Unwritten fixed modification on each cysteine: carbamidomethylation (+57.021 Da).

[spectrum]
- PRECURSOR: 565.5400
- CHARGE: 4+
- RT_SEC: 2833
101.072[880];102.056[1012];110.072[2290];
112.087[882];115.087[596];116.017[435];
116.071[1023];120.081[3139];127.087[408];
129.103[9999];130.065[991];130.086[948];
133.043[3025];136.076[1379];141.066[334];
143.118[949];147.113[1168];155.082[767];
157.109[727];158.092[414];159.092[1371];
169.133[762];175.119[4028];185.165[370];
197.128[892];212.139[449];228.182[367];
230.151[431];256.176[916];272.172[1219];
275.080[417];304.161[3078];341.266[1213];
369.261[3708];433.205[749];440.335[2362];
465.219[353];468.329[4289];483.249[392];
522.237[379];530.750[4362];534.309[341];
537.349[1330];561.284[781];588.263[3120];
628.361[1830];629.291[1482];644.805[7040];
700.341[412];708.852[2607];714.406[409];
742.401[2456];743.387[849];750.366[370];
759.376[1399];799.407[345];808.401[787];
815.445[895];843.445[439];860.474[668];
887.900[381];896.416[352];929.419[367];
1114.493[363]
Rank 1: RVIVCNTKLDNNWGREER
Assignment confidence: firm
Calculated monoisotopic mass: 2258.1338 Da; Cleavages seen: 12 of 17; Organism: Homo sapiens; Order not fixed by the main ion series: R1-V2, N11-R15
Fragment assignments:
- immonium E, 102.056
- immonium R-NH3, 112.087
- b2-NH3++, 120.081
- immonium C(cam), 133.043
- y1-H2O+, 157.109
- y1-NH3+, 158.092
- immonium W, 159.092
- y1+, 175.119
- TK-H2O internal, 212.139
- a2+, 228.182
- TK internal, 230.151
- b2+, 256.176
- CN internal, 275.080
- y2+, 304.161
- a3+, 341.266
- b3+, 369.261
- y3+, 433.205
- a4+, 440.335
- y7-NH3++, 465.219
- b4+, 468.329
- y8-NH3++, 522.237
- y8++, 530.750
- b9-NH3++, 534.309
- parent-NH3++++, 561.284
- y9++, 588.263
- b5+, 628.361
- y10++, 644.805
- y11-NH3++, 700.341
- y11++, 708.852
- a6+, 714.406
- b6+, 742.401
- y12-H2O++, 750.366
- y12++, 759.376
- b7+, 843.445
- y14-NH3++, 887.900
- y14++, 896.416
- y7-NH3+, 929.419

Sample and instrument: Organism(s): Homo sapiens. Recorded for this sample: material: peripheral blood mononuclear cells; treatment: inflammatory stimulation; extract: cytoplasmic protein fraction; method: Q Exactive, shotgun LC-MS/MS. The proteins underwent trypsin digestion. Fragmentation was carried out by HCD.